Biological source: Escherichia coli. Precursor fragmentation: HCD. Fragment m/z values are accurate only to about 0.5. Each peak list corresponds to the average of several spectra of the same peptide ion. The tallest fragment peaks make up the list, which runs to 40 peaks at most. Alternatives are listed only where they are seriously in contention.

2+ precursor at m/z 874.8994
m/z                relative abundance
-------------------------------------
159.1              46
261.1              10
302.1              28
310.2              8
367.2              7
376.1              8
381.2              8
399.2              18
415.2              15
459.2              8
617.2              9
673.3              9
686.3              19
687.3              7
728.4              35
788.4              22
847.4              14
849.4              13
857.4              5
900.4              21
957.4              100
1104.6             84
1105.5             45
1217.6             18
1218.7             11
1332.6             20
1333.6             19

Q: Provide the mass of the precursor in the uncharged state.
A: (m/z − 1.00728) × 2 = 1747.784 Da.

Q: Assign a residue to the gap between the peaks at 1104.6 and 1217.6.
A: The residue matching the gap of 113.0 is leucine or isoleucine (L/I), residue mass 113.1.

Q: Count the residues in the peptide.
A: It has 15 residues.

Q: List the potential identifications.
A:
- ETWDLFGITFDGHPN	confident

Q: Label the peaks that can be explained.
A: y9 (957.4), y10 (1104.6), Imm-W (159.1), y10 iso1 (1105.5), y8 (900.4), y12 (1332.6), y12 iso1 (1333.6), y6 (686.3), y11 (1217.6), b3-H2O (399.2), b7 (849.4), y11 iso1 (1218.7), a5 (617.2), y6 iso1 (687.3), y3 (367.2)